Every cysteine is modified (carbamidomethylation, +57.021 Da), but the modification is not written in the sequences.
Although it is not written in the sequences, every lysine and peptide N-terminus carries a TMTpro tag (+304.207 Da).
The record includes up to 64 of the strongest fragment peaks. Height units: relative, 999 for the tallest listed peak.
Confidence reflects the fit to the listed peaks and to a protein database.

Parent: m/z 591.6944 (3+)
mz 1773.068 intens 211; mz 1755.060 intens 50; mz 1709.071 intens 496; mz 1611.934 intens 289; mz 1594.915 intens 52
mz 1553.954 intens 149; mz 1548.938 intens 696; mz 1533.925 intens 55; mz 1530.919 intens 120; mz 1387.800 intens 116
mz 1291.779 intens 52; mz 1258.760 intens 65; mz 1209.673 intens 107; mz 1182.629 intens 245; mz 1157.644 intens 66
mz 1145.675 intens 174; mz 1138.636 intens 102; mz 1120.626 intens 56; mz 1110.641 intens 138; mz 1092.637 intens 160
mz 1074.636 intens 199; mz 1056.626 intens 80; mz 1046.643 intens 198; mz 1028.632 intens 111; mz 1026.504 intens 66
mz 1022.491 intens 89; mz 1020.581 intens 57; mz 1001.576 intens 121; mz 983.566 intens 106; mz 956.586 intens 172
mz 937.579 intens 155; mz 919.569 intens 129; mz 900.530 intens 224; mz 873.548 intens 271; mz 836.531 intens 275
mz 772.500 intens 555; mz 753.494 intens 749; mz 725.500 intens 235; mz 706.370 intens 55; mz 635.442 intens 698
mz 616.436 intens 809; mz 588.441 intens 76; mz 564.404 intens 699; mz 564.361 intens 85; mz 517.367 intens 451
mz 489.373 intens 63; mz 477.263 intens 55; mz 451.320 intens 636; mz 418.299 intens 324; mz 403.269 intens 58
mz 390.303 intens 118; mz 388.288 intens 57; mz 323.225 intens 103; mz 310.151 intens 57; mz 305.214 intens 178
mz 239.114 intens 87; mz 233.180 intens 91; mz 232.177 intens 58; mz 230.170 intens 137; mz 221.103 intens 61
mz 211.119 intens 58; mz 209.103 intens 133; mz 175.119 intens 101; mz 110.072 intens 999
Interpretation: IVVHM[Oxidation]THALK
Reliability: 0.99
Formula: C68[13C]14H139N17[15N]4O19S | Theoretical neutral mass: 1772.0628 Da | Protein: acetyl-CoA C-acetyltransferase (ACAT1, A0A9F2R6Q9) | Location: 382-391 | Stretches of unproven order: none
Peak annotations: 110.072: H immonium | 209.103: internal-HA | 211.119: internal-TH-CO | 221.103: internal-TH-H2O | 239.114: internal-TH | 305.214: whole tag | 310.151: internal-THA | 390.303: a1+ | 418.299: b1+ | 451.320: y1+ | 489.373: a2+ | 517.367: b2+ | 564.404: y2+ | 588.441: a3+ | 616.436: b3+ | 635.442: y3+ | 725.500: a4+ | 753.494: b4+ | 772.500: y4+ | 836.531: b5-CH4SO+ | 873.548: y5+ | 900.530: b5+ | 937.579: b6-CH4SO+ | 956.586: y6-CH4SO+ | 983.566: b6-H2O+ | 1001.576: b6+ | 1020.581: y6+ | 1074.636: b7-CH4SO+ | 1110.641: a7+ | 1120.626: b7-H2O+ | 1138.636: b7+ | 1145.675: b8-CH4SO+ | 1157.644: y7+ | 1209.673: b8+ | 1258.760: b9-CH4SO+ | 1291.779: y9-CH4SO+ | 1773.068: precursor+

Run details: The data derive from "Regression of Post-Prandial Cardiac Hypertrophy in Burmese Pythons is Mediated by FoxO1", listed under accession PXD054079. Species sampled: Python bivittatus. Sample conditions: material: heart ventricle tissue; mixed: pooled feeding timepoints (TMT multiplex). The digesting enzyme was trypsin. Instrument = Q Exactive HF-X. Fragment peaks have been charge-reduced to 1+ wherever their charge could be determined.